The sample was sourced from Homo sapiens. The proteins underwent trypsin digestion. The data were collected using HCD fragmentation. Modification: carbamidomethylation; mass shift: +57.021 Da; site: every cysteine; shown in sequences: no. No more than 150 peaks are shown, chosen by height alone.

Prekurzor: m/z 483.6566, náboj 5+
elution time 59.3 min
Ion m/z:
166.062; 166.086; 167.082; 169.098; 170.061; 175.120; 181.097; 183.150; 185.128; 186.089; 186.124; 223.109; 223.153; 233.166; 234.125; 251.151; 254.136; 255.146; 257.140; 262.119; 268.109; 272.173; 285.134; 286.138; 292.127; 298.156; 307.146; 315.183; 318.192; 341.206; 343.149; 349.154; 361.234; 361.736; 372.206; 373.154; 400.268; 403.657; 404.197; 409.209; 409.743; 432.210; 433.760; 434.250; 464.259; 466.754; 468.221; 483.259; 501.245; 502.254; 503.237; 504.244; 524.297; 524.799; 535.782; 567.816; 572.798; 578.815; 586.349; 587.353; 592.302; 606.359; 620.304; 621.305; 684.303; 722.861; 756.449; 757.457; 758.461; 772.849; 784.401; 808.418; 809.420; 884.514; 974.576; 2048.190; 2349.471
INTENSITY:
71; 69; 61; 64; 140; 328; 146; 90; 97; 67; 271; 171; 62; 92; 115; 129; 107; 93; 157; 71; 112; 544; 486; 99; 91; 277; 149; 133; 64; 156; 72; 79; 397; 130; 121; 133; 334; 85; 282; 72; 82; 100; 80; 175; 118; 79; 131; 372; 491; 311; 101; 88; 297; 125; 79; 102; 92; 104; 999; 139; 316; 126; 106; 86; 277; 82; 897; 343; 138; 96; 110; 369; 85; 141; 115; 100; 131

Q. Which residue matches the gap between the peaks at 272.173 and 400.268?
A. The residue mass of lysine (K) is 128.095, which matches the gap of 128.095.

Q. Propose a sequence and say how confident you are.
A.
* GKWKPPM[Oxidation]IDNPSYQGIWKPR | secure

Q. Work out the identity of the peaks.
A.
| m/z | ion |
|---|---|
| 175.120 | y1 +R |
| 272.173 | y2 +P |
| 400.268 | y3 +K |
| 586.349 | y4 +W |
| 756.449 | y6 +GI |
| 884.514 | y7 +Q |
| 524.297 | y8^2 +Y |
| 567.816 | y9^2 +S |
| 186.124 | b2 +GK |
| 372.206 | b3 +W |
| 592.302 | b10^2 |
| 255.146 | y2-NH3 |
| 434.250 | y7-NH3^2 |
| 169.098 | b2-NH3 |
| 349.154 | internal YQG |
| 684.303 | internal PPM[Oxidation]IDN |
| 524.799 | y8^2 isotope |
| 587.353 | y4 isotope |
| 757.457 | y6 isotope |
| 758.461 | y6 2nd isotope |

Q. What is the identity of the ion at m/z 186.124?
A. The ion b2 accounts for m/z 186.124: the first 2 residues (GK), charge 1+.